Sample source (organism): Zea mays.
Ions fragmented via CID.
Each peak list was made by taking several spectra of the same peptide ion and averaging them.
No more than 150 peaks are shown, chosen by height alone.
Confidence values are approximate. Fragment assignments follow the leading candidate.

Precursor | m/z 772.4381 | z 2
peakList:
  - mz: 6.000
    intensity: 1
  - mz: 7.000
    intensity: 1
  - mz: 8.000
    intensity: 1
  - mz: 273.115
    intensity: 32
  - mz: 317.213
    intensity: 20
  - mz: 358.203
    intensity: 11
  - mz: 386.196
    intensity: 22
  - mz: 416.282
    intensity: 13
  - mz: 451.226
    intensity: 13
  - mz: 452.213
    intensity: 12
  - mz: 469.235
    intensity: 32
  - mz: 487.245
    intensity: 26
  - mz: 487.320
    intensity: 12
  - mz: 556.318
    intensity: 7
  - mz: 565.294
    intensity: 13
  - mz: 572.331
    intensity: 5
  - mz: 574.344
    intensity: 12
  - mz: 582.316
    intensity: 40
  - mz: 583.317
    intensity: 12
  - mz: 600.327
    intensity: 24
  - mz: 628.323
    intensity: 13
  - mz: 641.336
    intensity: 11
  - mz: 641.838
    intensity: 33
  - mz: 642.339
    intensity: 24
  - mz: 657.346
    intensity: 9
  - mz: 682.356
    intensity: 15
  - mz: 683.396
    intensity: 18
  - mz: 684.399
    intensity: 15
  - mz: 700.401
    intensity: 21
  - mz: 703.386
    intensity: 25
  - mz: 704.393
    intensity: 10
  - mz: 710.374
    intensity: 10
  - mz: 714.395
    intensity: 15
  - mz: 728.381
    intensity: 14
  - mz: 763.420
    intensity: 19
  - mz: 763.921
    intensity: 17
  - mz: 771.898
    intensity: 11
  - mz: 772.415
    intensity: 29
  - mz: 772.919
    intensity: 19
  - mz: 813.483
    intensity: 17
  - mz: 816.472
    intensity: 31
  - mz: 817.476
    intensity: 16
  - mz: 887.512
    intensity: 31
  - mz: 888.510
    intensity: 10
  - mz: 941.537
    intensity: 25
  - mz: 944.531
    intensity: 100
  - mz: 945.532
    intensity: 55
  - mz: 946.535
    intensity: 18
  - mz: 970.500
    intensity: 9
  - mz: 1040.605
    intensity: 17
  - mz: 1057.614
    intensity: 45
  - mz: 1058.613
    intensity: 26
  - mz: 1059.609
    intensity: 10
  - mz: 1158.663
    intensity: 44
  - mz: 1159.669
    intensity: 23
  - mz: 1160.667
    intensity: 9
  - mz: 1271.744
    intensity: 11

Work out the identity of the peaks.
* 317.213 = y3
* 416.282 = y4
* 487.320 = y5
* 574.344 = y6
* 703.386 = y7
* 816.472 = y8
* 887.512 = y9
* 944.531 = y10
* 1057.614 = y11
* 1158.663 = y12
* 1271.744 = y13
* 700.401 = y14++
* 273.115 = b3
* 386.196 = b4
* 487.245 = b5
* 600.327 = b6
* 657.346 = b7
* 728.381 = b8
* 970.500 = b10
* 1040.605 = y11-NH3
* 469.235 = b5-H2O
* 582.316 = b6-H2O
* 710.374 = b8-H2O
* 358.203 = a4
* 572.331 = a6
* 763.420 = precursor-H2O++
* 583.317 = b6-H2O isotope
* 704.393 = y7 isotope
* 763.921 = precursor-H2O++ isotope
* 817.476 = y8 isotope
* 888.510 = y9 isotope
* 945.532 = y10 isotope
* 946.535 = y10 2nd isotope
* 1058.613 = y11 isotope
* 1059.609 = y11 2nd isotope
* 1159.669 = y12 isotope
* 1160.667 = y12 2nd isotope

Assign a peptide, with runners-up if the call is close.
SGQLTLGALESAVLGK [99%]

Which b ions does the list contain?
b3, b4, b5, b6, b7, b8 and b10.

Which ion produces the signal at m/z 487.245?
The m/z 487.245 peak is b5, meaning the first 5 residues (SGQLT), charge 1+.

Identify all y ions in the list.
y3, y4, y5, y6, y7, y8, y9, y10, y11, y12, y13 and y14.